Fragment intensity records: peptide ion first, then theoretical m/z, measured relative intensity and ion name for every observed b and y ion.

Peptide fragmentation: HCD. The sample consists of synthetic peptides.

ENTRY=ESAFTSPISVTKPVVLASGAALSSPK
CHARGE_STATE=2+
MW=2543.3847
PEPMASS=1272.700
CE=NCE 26
244.1656/0.260[y2] 331.1976/0.090[y3] 418.2296/0.140[y4] 531.3137/0.090[y5]
602.3508/0.060[y6] 623.2672/0.150[b6] 730.4094/0.100[y8] 817.4414/0.080[y9]
833.4039/0.090[b8] 888.4785/0.080[y10] 920.4360/0.060[b9] 961.5697/0.620[y20²⁺]
1001.5626/0.050[y11] 1005.0857/0.300[y21²⁺] 1007.5464/0.060[b21²⁺] 1019.5044/0.100[b10]
1055.6095/0.200[y22²⁺] 1100.6310/0.070[y12] 1107.6045/0.040[b23²⁺] 1120.5521/0.080[b11]
1129.1438/0.090[y23²⁺] 1164.6624/0.140[y24²⁺] 1208.1783/0.130[y25²⁺] 1248.6471/0.180[b12]
1296.7522/1.000[y14] 1424.8472/0.140[y15] 1444.7682/0.050[b14] 1525.8948/0.470[y16]
1543.8367/0.060[b15] 1624.9633/0.110[y17] 1656.9207/0.060[b16] 1711.9952/0.200[y18]
1922.1321/0.260[y20]
//

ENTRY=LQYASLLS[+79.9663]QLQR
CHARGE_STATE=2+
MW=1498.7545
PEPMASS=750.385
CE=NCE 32
175.1190/0.260[y1] 242.1499/1.000[b2] 303.1775/0.120[y2] 405.2133/0.250[b3]
416.2616/0.090[y3] 476.2504/0.050[b4] 544.3202/0.150[y4] 711.3185/0.190[y5]
824.4026/0.100[y6] 937.4866/0.070[y7] 1024.5187/0.220[y8] 1095.5558/0.160[y9]
1258.6191/0.230[y10]
//

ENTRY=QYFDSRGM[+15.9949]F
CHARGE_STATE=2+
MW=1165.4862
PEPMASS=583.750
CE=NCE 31
166.0863/0.170[y1] 292.1292/0.130[b2] 438.1895/0.100[y7²⁺] 501.2109/0.220[b8²⁺]
526.2442/0.080[y4] 613.2762/0.860[y5] 728.3032/0.900[y6] 875.3716/1.000[y7]
1038.4349/0.150[y8]
//

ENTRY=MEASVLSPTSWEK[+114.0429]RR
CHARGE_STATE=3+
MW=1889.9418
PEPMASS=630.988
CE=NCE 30
175.1190/0.020[y1] 261.0904/0.230[b2] 332.1275/0.070[b3] 419.1595/0.020[b4]
573.3580/0.010[y3] 587.3098/0.070[y8²⁺] 630.8258/0.480[y9²⁺] 687.3679/0.510[y10²⁺]
736.9020/0.180[y11²⁺] 780.4181/0.450[y12²⁺] 815.9366/1.000[y13²⁺] 880.4579/0.300[y14²⁺]
//

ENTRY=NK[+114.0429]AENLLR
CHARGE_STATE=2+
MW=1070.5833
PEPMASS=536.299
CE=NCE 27
175.1190/0.090[y1] 288.2030/0.070[y2] 357.1881/0.320[b2] 401.2871/0.040[y3]
428.2252/0.100[b3] 479.2774/0.370[y7²⁺] 515.3300/0.110[y4] 557.2678/0.020[b4]
644.3726/0.270[y5] 715.4097/1.000[y6] 784.3948/0.020[b6] 897.4789/0.030[b7]
//

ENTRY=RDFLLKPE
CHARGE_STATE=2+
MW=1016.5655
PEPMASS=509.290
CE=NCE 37
148.0604/0.020[y1] 245.1132/1.000[y2] 272.1353/0.070[b2] 373.2082/0.020[y3]
419.2037/0.060[b3] 435.7634/0.040[b7²⁺] 532.2878/0.160[b4] 645.3719/0.240[b5]
773.4669/0.560[b6]
//

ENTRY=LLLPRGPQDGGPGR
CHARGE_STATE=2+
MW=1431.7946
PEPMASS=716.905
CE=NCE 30
175.1190/0.070[y1] 227.1754/0.220[b2] 329.1932/0.020[y3] 340.2595/0.020[b3]
386.2146/0.020[y4] 443.2361/1.000[y5] 547.2785/0.130[y11²⁺] 558.2631/0.010[y6]
593.4133/0.070[b5] 603.8206/0.050[y12²⁺] 650.4348/0.020[b6] 660.3625/0.020[y13²⁺]
783.3744/0.030[y8] 840.3959/0.120[y9] 875.5461/0.020[b8] 990.5731/0.700[b9]
1047.5946/0.020[b10] 1104.6160/0.050[b11] 1258.6902/0.030[b13]
//